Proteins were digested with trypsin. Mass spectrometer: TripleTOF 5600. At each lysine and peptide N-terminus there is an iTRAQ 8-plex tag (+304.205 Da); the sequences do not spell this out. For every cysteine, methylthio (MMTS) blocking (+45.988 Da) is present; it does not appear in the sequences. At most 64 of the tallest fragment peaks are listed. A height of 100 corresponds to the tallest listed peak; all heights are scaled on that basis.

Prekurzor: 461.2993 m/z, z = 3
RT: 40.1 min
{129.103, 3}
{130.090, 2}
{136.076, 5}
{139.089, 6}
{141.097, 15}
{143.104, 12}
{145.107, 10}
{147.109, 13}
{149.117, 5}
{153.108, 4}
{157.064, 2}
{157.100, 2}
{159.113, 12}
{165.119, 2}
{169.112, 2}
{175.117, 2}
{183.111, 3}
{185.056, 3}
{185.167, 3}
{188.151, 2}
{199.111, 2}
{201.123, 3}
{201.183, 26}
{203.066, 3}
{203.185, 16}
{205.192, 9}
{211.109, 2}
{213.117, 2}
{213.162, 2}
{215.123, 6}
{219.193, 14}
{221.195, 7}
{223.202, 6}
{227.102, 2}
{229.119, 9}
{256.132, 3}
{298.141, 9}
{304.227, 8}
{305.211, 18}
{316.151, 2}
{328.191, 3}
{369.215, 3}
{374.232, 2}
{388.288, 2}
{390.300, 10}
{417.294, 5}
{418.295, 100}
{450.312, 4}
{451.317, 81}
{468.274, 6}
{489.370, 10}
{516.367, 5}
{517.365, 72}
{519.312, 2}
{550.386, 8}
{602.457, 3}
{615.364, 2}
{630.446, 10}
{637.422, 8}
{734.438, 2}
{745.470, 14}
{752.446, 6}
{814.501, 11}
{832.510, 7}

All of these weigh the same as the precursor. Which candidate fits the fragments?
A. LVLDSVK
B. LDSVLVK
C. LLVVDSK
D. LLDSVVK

LVLDSVK, candidate A. Matched b and y ion counts: 9 for A, 4 for B, 4 for C and 4 for D.

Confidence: 0.99
Matched peaks:
* 185.056 = int DS-H2O
* 201.123 = int LD-CO
* 203.066 = int DS
* 213.162 = int VL
* 229.119 = int LD
* 298.141 = int LDS-H2O
* 305.211 = whole tag
* 316.151 = int LDS
* 390.300 = a1
* 418.295 = b1
* 451.317 = y1
* 489.370 = a2
* 517.365 = b2
* 550.386 = y2
* 602.457 = a3
* 630.446 = b3
* 637.422 = y3
* 734.438 = y4-H2O
* 745.470 = b4
* 752.446 = y4
* 814.501 = b5-H2O
* 832.510 = b5